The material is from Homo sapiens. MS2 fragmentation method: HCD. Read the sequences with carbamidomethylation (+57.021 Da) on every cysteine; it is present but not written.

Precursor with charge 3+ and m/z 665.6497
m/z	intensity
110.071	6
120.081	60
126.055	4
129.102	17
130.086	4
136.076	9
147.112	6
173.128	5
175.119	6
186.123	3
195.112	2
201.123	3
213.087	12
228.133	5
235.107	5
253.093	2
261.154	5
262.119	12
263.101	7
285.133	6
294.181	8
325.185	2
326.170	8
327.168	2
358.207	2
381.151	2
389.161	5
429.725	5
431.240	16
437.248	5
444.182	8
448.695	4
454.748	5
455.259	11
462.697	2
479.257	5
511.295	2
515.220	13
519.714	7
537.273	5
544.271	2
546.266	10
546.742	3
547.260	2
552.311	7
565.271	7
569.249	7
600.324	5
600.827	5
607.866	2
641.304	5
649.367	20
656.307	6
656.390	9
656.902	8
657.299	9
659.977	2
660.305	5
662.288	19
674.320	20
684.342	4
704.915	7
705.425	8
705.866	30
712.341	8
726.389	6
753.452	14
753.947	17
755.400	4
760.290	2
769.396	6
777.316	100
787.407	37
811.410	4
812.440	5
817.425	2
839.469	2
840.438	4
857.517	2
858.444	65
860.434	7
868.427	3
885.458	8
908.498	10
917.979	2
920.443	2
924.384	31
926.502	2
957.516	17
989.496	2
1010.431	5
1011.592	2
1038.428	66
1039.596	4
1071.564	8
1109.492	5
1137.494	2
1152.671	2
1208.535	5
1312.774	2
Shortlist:
- DRGDAFDFNVALQDHFK, probability 99%
Chemical formula: C89H127N25O28 | Share of listed intensity explained: 65% | Cleavages seen: 13 of 16 | From protein: Adaptin ear-binding coat-associated protein 2 (NECAP2, Q9NVZ3) | Protein's organism: Homo sapiens | Order not fixed by the main ion series: D1-D4
Peak assignments: 777.316 = b7 | 1038.428 = b9 | 858.444 = y7 | 120.081 = imm F | 787.407 = y6 | 924.384 = b8 | 674.320 = y5 | 662.288 = b6 | 957.516 = y8 | 129.102 = y1-H2O | 431.240 = y3 | 515.220 = b5 | 262.119 = int(FN) | 546.266 = y4 | 657.299 = y5-NH3 | 1071.564 = y9 | 294.181 = y2 | 444.182 = b4 | 263.101 = int(FD) | 569.249 = b10^2+ | 519.714 = b9^2+ | 110.071 = imm H | 656.307 = y5-H2O | 147.112 = y1 | 285.133 = int(HF) | 769.396 = y6-H2O | 479.257 = y8^2+ | 1208.535 = b11 | 1010.431 = a9 | 389.161 = b7^2+ | 660.305 = precursor-NH3^3+ isotope | 235.107 = int(FD-CO) | 429.725 = y7^2+ | 1109.492 = a10 | 840.438 = y7-H2O | 130.086 = y1-NH3 | 462.697 = b8^2+ | 253.093 = int(DH) | 659.977 = precursor-NH3^3+ | 1137.494 = b10 | 760.290 = b7-NH3 | 381.151 = int(QDH)